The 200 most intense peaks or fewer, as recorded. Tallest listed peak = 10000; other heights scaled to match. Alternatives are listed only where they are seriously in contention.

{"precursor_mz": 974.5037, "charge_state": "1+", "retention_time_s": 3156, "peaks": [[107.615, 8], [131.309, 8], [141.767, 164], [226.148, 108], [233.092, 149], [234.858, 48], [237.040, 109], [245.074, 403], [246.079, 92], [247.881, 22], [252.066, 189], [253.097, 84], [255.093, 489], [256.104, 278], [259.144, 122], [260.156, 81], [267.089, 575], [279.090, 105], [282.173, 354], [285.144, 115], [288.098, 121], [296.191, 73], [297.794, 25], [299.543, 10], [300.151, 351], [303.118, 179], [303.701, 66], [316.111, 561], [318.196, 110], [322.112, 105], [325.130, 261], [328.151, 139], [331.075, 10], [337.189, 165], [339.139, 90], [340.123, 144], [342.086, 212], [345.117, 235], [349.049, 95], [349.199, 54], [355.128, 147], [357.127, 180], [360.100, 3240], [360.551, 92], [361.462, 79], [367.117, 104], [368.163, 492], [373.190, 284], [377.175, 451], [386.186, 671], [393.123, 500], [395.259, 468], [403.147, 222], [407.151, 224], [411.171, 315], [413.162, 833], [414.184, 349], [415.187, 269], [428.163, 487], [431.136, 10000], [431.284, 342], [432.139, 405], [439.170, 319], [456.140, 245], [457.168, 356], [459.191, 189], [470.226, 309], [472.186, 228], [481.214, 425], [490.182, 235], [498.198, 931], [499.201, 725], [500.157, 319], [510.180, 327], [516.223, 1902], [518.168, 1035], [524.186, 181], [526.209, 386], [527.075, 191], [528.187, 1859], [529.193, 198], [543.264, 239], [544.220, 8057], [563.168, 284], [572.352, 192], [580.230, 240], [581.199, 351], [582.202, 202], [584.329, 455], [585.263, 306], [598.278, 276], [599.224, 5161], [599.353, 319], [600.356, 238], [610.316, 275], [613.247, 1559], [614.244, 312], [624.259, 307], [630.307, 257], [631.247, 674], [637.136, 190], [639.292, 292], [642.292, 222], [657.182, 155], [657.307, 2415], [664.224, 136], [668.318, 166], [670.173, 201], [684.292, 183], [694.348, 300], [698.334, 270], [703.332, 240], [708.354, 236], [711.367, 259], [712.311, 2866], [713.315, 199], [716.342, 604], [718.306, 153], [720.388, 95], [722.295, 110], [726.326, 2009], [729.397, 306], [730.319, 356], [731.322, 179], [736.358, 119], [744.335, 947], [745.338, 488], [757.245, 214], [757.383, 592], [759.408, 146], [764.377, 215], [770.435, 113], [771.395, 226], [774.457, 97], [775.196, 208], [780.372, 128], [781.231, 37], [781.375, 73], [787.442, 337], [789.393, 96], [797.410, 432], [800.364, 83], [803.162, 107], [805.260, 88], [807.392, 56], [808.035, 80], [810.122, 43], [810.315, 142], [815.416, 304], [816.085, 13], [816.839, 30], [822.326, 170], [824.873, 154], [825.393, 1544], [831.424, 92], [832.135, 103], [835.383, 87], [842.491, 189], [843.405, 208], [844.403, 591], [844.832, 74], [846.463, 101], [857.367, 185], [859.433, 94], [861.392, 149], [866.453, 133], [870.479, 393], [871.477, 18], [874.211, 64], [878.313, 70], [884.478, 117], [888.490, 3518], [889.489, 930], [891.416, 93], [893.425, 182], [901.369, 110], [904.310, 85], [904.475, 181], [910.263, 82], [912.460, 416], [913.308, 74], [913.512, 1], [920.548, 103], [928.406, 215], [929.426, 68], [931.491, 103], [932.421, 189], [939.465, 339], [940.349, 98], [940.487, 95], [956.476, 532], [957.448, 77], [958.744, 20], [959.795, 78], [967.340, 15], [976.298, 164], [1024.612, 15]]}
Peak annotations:
318.196 → y3
431.284 → y4
245.074 → b2
360.100 → b3
431.136 → b4
544.220 → b5
657.307 → b6
744.335 → b7
843.405 → b8
526.209 → b5-H2O
639.292 → b6-H2O
726.326 → b7-H2O
825.393 → b8-H2O
403.147 → a4
516.223 → a5
716.342 → a7
815.416 → a8
956.476 → precursor-H2O
300.151 → internal DAI
316.111 → internal EDA
246.079 → b2 iso1
432.139 → b4 iso1
745.338 → b7 iso1
What it could be:
- DEDAIISVL	99%
Modified residues: none | Formula: C42H71N9O17 | Explained intensity: 41% | Bond coverage: 7 of 8 | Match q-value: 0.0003 | Protein's organism: Homo sapiens | Order not fixed by the main ion series: D1-E2

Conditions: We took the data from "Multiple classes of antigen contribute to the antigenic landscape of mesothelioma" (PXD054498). Sample from Homo sapiens. Sample details: material: pleural effusion cells; clinical group: epithelioid malignant pleural mesothelioma; extract: HLA class I peptides (W6/32 immunoprecipitation). These peptides were analyzed without prior protease digestion. The instrument was Bruker Daltonics timsTOF series.